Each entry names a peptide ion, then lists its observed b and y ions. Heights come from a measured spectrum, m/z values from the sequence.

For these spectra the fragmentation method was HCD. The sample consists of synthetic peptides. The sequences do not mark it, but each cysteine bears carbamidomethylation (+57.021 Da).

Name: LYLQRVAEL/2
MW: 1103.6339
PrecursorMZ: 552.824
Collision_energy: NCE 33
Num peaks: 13
132.10 9 y1
261.14 2 y2
277.15 30 b2
337.70 2 b5 2+
390.24 2 b3
587.35 11 y5
674.40 8 b5
715.41 39 y6
773.47 5 b6
828.49 100 y7
844.50 11 b7
973.55 10 b8
991.56 26 y8

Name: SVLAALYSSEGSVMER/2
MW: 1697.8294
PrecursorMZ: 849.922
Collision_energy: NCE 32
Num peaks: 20
175.12 20 y1
187.11 34 b2
300.19 29 b3
304.16 6 y2
371.23 19 b4
435.20 9 y3
442.27 22 b5
534.27 5 y4
555.35 9 b6
621.30 7 y5
678.32 29 y6
718.41 2 b7
807.37 13 y7
894.40 29 y8
981.43 74 y9
1144.49 100 y10
1257.58 50 y11
1328.62 31 y12
1399.65 16 y13
1512.74 5 y14

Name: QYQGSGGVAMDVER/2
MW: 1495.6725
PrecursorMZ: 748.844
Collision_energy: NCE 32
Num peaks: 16
175.12 27 y1
292.13 19 b2
304.16 8 y2
403.23 39 y3
420.19 10 b3
518.26 19 y4
603.28 1 y12 2+
649.30 23 y5
720.33 63 y6
819.40 14 y7
876.42 28 y8
933.45 64 y9
1020.48 33 y10
1077.50 100 y11
1205.56 45 y12
1368.62 4 y13